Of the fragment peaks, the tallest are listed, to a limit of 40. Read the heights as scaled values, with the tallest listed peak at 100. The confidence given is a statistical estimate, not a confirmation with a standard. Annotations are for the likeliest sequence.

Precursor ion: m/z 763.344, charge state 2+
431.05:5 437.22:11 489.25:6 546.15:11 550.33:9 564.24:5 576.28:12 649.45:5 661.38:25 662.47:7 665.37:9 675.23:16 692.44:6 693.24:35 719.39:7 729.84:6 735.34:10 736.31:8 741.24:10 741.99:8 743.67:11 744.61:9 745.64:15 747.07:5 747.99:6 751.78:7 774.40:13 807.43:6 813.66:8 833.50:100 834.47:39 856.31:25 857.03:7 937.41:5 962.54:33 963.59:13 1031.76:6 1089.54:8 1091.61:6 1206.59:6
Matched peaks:
y3 437.22
y4 550.33
y5 665.37
y7 833.50
y8 962.54
y9 1091.61
y10 1206.59
y11++ 661.38
b5 564.24
b6 693.24
b10 1089.54
y6-NH3 719.39
b5-H2O 546.15
b6-H2O 675.23
y7 isotope 834.47
y8 isotope 963.59
ID: GFDDEEPADLYVR, confident, 99%
Mods: none
Chemical formula: C67H96N16O25
Calculated mass: 1524.6733 Da
Explained intensity: 62%
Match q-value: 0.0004
Measured neutral mass: 1524.673 Da

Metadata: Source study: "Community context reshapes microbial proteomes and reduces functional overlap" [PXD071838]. Enzyme used for proteolysis: trypsin. The experiment used CID for fragmentation. The fragment scans are low resolution (about ±0.5 m/z).